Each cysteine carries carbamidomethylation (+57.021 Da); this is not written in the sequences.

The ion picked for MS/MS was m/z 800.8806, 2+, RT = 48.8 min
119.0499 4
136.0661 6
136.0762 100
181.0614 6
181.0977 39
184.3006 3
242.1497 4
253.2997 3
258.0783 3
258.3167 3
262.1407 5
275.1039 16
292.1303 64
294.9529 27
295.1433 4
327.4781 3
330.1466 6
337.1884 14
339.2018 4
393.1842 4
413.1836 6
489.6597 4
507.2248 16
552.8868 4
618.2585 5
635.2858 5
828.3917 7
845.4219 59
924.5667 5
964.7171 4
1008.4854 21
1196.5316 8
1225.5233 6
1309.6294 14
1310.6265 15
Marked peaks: 262.1407 y2 +DK; 393.1842 y3 +M; 507.2248 y4 +N; 635.2858 y5 +Q; 845.4219 y7 +PI; 1008.4854 y8 +Y; 1309.6294 y11 +LGM; 292.1303 b2 +YQ; 618.2585 y5-NH3; 828.3917 y7-NH3; 275.1039 b2-NH3; 242.1497 QL internal; 339.2018 PIQ internal; 136.0762 immonium Y; 1310.6265 y11 13C
Best match: YQLGMYPIQNMDK
Estimated confidence: very high
Error: +2.6 ppm | Backbone bonds with an ion: 7 of 12 | Species: Homo sapiens | Measured neutral mass: 1599.747 Da

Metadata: Species sampled: Homo sapiens. Proteins were digested with trypsin. Fragmentation technique: HCD.